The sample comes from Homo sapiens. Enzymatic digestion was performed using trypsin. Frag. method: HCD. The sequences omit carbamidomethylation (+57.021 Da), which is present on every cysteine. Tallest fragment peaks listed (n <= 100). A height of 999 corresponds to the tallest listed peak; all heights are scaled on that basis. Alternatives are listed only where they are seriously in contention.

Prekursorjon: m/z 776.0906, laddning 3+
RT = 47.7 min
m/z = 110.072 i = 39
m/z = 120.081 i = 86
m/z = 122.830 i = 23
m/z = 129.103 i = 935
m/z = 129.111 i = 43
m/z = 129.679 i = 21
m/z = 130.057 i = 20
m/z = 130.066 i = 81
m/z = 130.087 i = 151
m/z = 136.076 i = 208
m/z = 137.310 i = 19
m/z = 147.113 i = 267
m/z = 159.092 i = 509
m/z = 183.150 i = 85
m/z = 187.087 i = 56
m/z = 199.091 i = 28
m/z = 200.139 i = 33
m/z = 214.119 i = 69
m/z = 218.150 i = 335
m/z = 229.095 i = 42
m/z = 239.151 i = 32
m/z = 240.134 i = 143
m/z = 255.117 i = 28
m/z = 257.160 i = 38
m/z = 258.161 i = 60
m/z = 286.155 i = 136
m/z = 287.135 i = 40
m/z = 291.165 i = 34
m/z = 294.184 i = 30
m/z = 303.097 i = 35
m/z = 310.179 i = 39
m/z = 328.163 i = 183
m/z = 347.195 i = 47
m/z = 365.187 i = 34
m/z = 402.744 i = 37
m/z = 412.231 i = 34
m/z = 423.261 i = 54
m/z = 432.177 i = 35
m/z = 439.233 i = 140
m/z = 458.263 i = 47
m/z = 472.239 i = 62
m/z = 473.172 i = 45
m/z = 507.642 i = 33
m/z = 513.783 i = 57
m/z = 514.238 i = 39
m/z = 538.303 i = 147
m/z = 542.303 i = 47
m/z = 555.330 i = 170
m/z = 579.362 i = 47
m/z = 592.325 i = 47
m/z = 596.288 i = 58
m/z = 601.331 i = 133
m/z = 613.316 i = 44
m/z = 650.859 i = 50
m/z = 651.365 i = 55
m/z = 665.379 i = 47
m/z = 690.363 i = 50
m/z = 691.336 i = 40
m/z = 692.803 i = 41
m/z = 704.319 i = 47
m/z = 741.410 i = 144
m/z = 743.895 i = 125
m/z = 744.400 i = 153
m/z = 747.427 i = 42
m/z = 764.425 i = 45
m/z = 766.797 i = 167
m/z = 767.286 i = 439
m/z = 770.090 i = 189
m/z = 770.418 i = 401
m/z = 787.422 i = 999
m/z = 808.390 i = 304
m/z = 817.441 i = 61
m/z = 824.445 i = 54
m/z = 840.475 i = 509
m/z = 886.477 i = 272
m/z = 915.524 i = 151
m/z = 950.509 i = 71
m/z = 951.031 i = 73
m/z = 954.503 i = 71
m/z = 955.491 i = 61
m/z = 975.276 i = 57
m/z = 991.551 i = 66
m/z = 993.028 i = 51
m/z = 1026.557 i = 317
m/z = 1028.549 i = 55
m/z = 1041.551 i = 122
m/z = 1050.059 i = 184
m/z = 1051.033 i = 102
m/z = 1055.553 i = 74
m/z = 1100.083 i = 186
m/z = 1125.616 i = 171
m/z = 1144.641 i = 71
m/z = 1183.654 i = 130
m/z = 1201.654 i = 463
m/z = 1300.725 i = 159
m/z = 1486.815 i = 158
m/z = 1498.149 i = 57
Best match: KVNNVWVWVGTQKPLTEEAK
ID confidence: very strong, 99%
Next best: none in contention
Mods: none | Theoretical neutral mass: 2325.2481 Da | Precursor error: +0.8 ppm | Bonds covered: 14 of 19 | Source protein: E-selectin (SELE, P16581)
Identified fragments: 129.103 y1-H2O, 130.087 y1-NH3, 147.113 y1, 159.092 W immonium, 200.139 y2-H2O, 214.119 internal VN, 218.150 y2, 229.095 internal NN, 257.160 internal QK, 258.161 internal VW-CO, 286.155 internal VW, 287.135 internal GTQ, 328.163 internal VNN, 347.195 y3, 412.231 b7-NH3²⁺, 439.233 b4-NH3, 458.263 y8²⁺, 472.239 internal WVW, 513.783 b8²⁺, 538.303 b5-NH3, 555.330 b5, 592.325 y11-H2O²⁺, 601.331 y11²⁺, 650.859 y12²⁺, 651.365 y12²⁺ M+1, 690.363 y6, 741.410 b6, 743.895 y13²⁺, 744.400 y13²⁺ M+1, 770.090 prec-H2O³⁺, 770.418 b13²⁺, 787.422 y7, 840.475 b7, 886.477 y15²⁺, 915.524 y8, 993.028 y17²⁺, 1026.557 b8, 1041.551 y18-NH3²⁺, 1050.059 y18²⁺, 1125.616 b9, 1144.641 y10, 1183.654 y11-H2O, 1201.654 y11, 1300.725 y12, 1486.815 y13